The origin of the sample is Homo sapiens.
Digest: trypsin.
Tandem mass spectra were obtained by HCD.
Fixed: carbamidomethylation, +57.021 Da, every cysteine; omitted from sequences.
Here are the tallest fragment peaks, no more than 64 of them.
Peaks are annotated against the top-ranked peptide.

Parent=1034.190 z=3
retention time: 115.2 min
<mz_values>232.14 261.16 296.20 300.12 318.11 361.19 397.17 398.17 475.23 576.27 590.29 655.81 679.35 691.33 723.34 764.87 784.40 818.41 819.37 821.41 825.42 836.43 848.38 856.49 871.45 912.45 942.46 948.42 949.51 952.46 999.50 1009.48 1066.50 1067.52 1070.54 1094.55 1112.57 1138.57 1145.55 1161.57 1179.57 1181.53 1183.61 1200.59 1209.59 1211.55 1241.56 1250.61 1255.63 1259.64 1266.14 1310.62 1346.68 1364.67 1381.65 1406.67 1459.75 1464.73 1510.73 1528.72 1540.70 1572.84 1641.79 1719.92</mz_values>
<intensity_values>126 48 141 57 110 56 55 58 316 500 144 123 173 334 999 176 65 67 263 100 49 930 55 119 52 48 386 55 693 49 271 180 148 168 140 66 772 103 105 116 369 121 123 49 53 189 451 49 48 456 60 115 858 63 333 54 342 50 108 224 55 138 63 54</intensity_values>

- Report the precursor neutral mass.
  The neutral mass is 3099.548 Da, from (m/z − 1.00728) × 3.

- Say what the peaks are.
  232.14,y2
361.19,y3
475.23,y4
576.27,y5
723.34,y6
836.43,y7
949.51,y8
1112.57,y9
1259.64,y10
1346.68,y11
1459.75,y12
1572.84,y13
1719.92,y14
1009.48,b10
1066.50,b11
1179.57,b12
1310.62,b13
1381.65,b14
1528.72,b15
1641.79,b16
818.41,y7-H2O
1094.55,y9-H2O
1161.57,b12-H2O
1510.73,b15-H2O
261.16,int. FL
398.17,int. SFY

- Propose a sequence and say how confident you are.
  1. LSETSGGMFVGLMAFLLSFYLIFTNEGR [0.99]

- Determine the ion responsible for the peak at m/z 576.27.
  The ion y5 accounts for m/z 576.27: the last 5 residues (TNEGR), charge 1+.

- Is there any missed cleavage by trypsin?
  No site was missed.

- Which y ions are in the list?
  y2, y3, y4, y5, y6, y7, y8, y9, y10, y11, y12, y13 and y14.

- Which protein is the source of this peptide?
  Transmembrane protein 43 (TMEM43, Q9BTV4), residues 29 to 56.